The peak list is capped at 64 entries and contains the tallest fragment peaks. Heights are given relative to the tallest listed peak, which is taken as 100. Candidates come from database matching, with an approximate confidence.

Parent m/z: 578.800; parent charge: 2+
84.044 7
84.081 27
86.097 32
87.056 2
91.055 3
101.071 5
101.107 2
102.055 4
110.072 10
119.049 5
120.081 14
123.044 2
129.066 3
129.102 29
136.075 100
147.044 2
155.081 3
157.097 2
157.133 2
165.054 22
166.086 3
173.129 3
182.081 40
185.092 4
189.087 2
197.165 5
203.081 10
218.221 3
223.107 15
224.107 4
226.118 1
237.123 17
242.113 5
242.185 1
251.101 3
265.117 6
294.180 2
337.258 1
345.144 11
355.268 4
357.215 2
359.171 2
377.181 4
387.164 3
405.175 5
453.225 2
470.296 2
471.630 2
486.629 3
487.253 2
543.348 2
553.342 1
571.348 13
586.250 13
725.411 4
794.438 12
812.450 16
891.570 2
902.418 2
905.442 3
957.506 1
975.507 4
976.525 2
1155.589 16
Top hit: KIISEPGSYY
Match confidence: firm, 99%
Other contenders: none
PTMs: none | Chemical formula: C54H81N11O17 | Bond coverage: 6 of 9 | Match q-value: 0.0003 | Stretches of unproven order: K1-I2, S4-E5, P6-G7
Explained peaks:
- y1, 182.081
- y2, 345.144
- y5, 586.250
- b2, 242.185
- b3, 355.268
- b5, 571.348
- b7, 725.411
- b8, 812.450
- b9, 975.507
- b3-18, 337.258
- b8-18, 794.438
- b9-18, 957.506
- a1, 101.107
- a5, 543.348
- int(PG), 155.081
- int(SY-28), 223.107
- int(PGS), 242.113
- int(SY), 251.101
- int(PGSY), 405.175
- immonium E-18, 84.044
- immonium K-17, 84.081
- immonium L/I, 86.097
- immonium E, 102.055
- immonium Y, 136.075

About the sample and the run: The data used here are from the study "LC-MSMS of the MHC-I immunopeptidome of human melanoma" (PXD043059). Sample: Homo sapiens. Sample details: extract: MHC class I immunoprecipitated peptides. The experiment did not involve protease digestion of the sample. The spectra were recorded on orbitrap.